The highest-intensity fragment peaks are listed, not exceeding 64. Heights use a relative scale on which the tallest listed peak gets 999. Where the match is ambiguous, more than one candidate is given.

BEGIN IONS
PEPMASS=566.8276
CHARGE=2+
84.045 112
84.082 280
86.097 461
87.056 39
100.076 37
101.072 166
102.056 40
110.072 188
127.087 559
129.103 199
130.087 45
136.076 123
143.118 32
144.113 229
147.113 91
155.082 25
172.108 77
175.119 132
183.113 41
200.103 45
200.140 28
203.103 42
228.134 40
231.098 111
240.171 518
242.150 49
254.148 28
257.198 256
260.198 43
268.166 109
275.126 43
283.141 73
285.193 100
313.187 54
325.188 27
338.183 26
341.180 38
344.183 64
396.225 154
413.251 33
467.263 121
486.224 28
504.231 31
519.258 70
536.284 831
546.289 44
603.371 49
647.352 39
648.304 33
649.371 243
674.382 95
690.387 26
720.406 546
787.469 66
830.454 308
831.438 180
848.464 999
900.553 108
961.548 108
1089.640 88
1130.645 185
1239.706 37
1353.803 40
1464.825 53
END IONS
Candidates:
  K[+43.0058]IQALPTYR: favoured
  [+43.0058]-KIQALPTYR: outside chance
Measured neutral mass: 1131.641 Da
Identified fragments under the best match:
ion	m/z
y1 +R	175.119
y2 +Y	338.183
y4 +PT	536.284
y5 +L	649.371
y5++	325.188
y6 +A	720.406
y7 +Q	848.464
y8 +I	961.548
b2 +K[+43.0058]I	285.193
b3 +Q	413.251
y4-NH3	519.258
y7-H2O	830.454
y7-NH3	831.438
b2-NH3	268.166
b3-NH3	396.225
b4-NH3	467.263
a1	144.113
a2	257.198
QA-CO internal	172.108
QA internal	200.103
IQ internal	242.150
IQA internal	313.187
Imm-Q-NH3	84.045
Imm-L/I	86.097
Imm-Q	101.072
Imm-Y	136.076

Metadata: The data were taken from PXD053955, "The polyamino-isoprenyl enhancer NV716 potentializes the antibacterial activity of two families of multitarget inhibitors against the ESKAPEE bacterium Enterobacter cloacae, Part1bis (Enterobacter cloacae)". Organism(s): Enterobacter cloacae. Sample conditions: strain: ATCC 23355; material: cell lysate; extract: streptavidin enrichment of click-labelled proteins. Protein cleavage by trypsin. Acquisition instrument: Q Exactive Plus. Note that fragments of known charge are reported as if singly charged.